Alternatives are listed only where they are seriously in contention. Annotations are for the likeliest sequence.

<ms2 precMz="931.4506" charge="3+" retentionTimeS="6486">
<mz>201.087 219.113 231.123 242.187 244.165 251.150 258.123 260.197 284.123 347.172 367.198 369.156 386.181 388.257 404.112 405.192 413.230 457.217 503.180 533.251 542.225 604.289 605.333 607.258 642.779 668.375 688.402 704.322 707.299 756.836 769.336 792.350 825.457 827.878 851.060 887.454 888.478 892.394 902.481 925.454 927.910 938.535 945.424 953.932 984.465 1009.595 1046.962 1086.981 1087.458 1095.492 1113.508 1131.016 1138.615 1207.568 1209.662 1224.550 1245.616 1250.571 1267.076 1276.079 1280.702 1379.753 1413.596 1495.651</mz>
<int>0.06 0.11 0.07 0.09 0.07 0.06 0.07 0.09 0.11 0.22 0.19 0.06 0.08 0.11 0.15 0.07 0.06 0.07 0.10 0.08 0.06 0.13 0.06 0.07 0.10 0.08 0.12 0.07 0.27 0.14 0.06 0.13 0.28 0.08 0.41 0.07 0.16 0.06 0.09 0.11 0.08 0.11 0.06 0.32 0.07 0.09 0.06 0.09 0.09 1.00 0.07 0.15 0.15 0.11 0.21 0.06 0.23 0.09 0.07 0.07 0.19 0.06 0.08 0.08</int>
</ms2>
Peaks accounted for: 260.197 is y_2 +LK, 388.257 is y_4 +GA, 244.165 is y_5++ +V, 688.402 is y_7 +NS, 825.457 is y_8 +H, 413.230 is y_8++, 938.535 is y_9 +L, 1009.595 is y_10 +A, 1138.615 is y_11 +E, 1209.662 is y_12 +A, 605.333 is y_12++, 1280.702 is y_13 +A, 1379.753 is y_14 +V, 1207.568 is y_23++, 1276.079 is y_24++ +H, 851.060 is y_24+++, 242.187 is b_2 +IK, 769.336 is b_6, 607.258 is b_10++, 642.779 is b_11++ +A, 1413.596 is b_12 +E, 707.299 is b_12++, 756.836 is b_13++ +V, 792.350 is b_14++ +A, 827.878 is b_15++ +A, 892.394 is b_16++ +E, 927.910 is b_17++ +A, 984.465 is b_18++ +L, 1267.076 is b_24++, 1495.651 is b_13-NH3, 925.454 is parent-H2O+++, 201.087 is AE internal, 251.150 is LH internal
Call: IKHC(+57.02)DDDESLAEVAAEALHNSVGALK [90%]
Chemical formula: C117H190N34O43S; Explained intensity: 47%; Source protein: Uncharacterized protein (NEMVEDRAFT_v1g243062, A7S5T7); Organism: Nematostella vectensis
Apparently also in the isolation window: FAQWAPGEPSNLNMHELC(+57.02)C(+57.02)AIGYK (3+), giving 219.113 is b_2, 347.172 is b_3, 367.198 is y_3, 533.251 is b_4, 604.289 is b_5, 1113.508 is y_9, 1250.571 is y_10

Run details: Material from Nematostella vectensis was analysed. The proteins had been digested by trypsin. Acquired on Q Exactive with HCD.